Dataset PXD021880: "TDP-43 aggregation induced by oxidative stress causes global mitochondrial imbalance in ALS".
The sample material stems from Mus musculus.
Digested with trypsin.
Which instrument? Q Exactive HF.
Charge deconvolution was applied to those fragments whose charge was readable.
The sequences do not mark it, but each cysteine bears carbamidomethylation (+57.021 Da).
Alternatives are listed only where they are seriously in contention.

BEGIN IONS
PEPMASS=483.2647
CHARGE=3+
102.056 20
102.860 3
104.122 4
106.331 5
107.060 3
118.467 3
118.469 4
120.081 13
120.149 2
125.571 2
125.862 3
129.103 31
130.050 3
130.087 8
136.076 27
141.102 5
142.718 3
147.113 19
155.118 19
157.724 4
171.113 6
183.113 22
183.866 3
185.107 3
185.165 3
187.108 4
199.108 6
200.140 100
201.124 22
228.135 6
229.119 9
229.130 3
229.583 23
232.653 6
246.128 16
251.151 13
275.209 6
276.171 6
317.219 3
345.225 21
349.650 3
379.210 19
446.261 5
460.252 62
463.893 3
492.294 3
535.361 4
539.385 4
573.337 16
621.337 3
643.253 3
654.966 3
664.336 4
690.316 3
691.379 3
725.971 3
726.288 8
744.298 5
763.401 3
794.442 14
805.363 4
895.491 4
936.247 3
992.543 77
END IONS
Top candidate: NIVEPTSGDLFKK
Assignment confidence: 0.99
Error: +0.3 ppm
Cleavages seen: 7 of 12
From protein: Proliferation marker protein Ki-67 (Mki67, E9PVX6)
Precursor neutral mass: 1446.772 Da
Order not shown by the fragments: N1-I2, V3-E4, S7-D9, L10-F11
Peak identities:
ion	m/z
y1	147.113
y2	275.209
y4	535.361
y7	794.442
y8	895.491
y9	992.543
b2	228.135
y1-H2O	129.103
y1-NH3	130.087
a2	200.140
Imm-E	102.056
Imm-F	120.081